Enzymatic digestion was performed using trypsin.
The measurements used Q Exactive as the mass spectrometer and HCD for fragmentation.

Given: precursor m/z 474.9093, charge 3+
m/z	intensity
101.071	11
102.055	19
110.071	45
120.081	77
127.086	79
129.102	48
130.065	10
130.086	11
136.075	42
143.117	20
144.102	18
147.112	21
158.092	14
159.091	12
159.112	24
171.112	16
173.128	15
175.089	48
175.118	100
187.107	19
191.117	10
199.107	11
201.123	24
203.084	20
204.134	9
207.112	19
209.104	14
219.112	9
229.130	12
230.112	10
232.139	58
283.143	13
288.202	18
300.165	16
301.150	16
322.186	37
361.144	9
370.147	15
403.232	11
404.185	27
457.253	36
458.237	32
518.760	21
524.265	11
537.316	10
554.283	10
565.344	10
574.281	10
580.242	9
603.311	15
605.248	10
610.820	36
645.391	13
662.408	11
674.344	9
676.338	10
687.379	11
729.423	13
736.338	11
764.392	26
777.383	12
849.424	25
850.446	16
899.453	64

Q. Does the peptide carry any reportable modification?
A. None.

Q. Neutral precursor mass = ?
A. Computed: 1421.706 Da. Method: (m/z − 1.00728) × 3.

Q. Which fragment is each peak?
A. 175.118: y1 +R, 232.139: y2 +G, 404.185: y4 +GD, 687.379: y7 +LVA, 899.453: y9 +PD, 518.760: y10^2 +H, 554.283: y11^2 +A, 610.820: y12^2 +L, 676.338: y13^2 +M, 203.084: b2 +AM, 524.265: b5 +LAH, 736.338: b7 +PD, 849.424: b8 +L, 158.092: y1-NH3, 175.089: a2, 322.186: internal LAH, 110.071: imm H

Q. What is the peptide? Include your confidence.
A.
1) AMLAHPDLVAGDGR (prob. 99%)

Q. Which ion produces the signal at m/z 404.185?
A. Ion y4 is the peak at m/z 404.185: the last 4 residues (GDGR), charge 1+.

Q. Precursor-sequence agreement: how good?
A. The calculated value is m/z 474.9101, and the resulting error is -1.7 ppm.

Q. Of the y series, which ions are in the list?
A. y1, y2, y4, y7, y9, y10, y11, y12 and y13.